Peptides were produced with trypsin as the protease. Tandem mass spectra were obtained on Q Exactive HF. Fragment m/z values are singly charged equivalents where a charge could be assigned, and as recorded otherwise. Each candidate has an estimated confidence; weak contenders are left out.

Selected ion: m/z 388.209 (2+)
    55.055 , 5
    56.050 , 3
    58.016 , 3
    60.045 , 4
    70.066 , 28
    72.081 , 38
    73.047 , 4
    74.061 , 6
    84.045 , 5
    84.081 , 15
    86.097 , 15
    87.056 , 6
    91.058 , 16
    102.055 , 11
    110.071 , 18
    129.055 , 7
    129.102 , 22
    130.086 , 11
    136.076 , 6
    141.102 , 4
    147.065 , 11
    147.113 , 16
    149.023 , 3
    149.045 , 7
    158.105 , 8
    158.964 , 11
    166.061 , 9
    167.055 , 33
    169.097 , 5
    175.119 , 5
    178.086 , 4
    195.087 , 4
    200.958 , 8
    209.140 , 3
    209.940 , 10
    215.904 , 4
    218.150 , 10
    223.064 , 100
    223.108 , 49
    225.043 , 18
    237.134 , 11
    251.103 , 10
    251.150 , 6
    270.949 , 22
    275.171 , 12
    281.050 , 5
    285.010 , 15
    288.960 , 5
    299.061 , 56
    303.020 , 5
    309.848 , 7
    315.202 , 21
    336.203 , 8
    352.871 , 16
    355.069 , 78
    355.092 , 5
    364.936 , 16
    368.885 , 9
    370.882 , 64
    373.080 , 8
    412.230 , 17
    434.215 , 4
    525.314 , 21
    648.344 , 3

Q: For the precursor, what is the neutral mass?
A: 774.403 Da. Working: subtract the proton mass 1.00728 from the m/z, then multiply by 2.

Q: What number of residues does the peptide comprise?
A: 7 residues in total.

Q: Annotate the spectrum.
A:
m/z 60.045: a(1)
m/z 84.081: imm K-17
m/z 86.097: imm L/I
m/z 110.071: imm H
m/z 129.102: y(1)-18
m/z 130.086: y(1)-17
m/z 136.076: imm Y
m/z 147.113: y(1)
m/z 218.150: y(2)
m/z 223.108: a(2)
m/z 251.103: b(2)
m/z 275.171: y(3)
m/z 412.230: y(4)
m/z 525.314: y(5)

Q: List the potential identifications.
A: SYIHGAK
Reliability: very strong, 99%

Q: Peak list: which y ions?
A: y1, y2, y3, y4 and y5.